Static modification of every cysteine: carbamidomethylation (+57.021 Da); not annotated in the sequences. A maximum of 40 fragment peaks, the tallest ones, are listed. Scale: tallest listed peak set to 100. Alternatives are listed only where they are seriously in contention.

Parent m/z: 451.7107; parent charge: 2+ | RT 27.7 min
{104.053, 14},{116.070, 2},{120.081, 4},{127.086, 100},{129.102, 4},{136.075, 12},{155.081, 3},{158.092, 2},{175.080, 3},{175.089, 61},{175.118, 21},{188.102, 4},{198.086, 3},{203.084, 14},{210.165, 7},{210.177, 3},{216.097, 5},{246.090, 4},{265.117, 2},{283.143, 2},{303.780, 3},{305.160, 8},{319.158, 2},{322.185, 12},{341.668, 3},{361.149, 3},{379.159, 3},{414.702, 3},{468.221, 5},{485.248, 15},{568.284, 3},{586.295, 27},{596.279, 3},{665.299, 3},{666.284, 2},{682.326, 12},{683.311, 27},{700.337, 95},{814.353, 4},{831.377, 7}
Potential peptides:
1) AMNTYFR (99%)
Modified residues: none | Elemental formula: C40H59N11O11S | Calculated mass: 901.4116 Da | Matched intensity: 73% | Precursor neutral mass: 901.407 Da | Cleavage: one end was not made by the enzyme | Residues the ladder does not order: none
Peak identities: 104.053 immonium M, 120.081 immonium F, 136.075 immonium Y, 158.092 y1-NH3, 175.089 a2, 175.118 y1, 188.102 int. NT-CO, 198.086 int. NT-H2O, 203.084 b2, 216.097 int. NT, 246.090 int. MN, 265.117 int. TY, 305.160 y2-NH3, 322.185 y2, 341.668 y5-H2O²⁺, 361.149 int. NTY-H2O, 379.159 int. NTY, 468.221 y3-NH3, 485.248 y3, 568.284 y4-H2O, 586.295 y4, 682.326 y5-H2O, 683.311 y5-NH3, 700.337 y5, 814.353 y6-NH3, 831.377 y6

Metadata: Species sampled: Actinia fragacea. The peptides result from digestion with trypsin. How were the spectra acquired? On Q Exactive HF, using HCD.